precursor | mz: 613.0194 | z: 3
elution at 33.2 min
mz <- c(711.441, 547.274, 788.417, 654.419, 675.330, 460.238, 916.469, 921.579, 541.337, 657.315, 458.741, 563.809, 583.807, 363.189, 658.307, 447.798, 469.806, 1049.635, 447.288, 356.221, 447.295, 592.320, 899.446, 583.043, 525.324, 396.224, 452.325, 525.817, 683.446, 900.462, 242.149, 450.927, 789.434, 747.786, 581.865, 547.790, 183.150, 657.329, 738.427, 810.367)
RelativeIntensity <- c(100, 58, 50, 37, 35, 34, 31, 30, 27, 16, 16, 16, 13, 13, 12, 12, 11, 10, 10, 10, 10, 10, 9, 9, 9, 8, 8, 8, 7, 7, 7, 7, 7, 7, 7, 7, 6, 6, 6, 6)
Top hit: KVDVVLGPIQLQSPSKE
Assignment confidence: 99%
Modifications: none | Formula: C82H141N21O26 | Theoretical neutral mass: 1836.0357 Da | Share of listed intensity explained: 82% | Cleavages seen: 9 of 16 | Source protein: Scavenger receptor cysteine-rich domain-containing protein DMBT1 (Dmbt1, Q60997) | Protein's organism: Mus musculus | Precursor neutral mass: 1836.036 Da
Peak labels: y3 = 363.189; y4 = 460.238; y5 = 547.274; y6 = 675.330; y7 = 788.417; y8 = 916.469; y8++ = 458.741; y10++ = 563.809; y11++ = 592.320; b5 = 541.337; b6 = 654.419; b7 = 711.441; b7++ = 356.221; b9 = 921.579; b10 = 1049.635; b10++ = 525.324; b11++ = 581.865; y6-H2O = 657.315; y6-NH3 = 658.307; y8-NH3 = 899.446; y11-NH3++ = 583.807; a7 = 683.446; int IQ = 242.149; int GPIQ = 396.224

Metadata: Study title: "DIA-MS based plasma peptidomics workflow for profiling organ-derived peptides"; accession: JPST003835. This sample is of Mus musculus origin. Conditions of this sample: material: pancreas; extract: endogenous peptide extract. Sample preparation did not include digestion with a protease. The experiment used timsTOF HT as its mass spectrometer.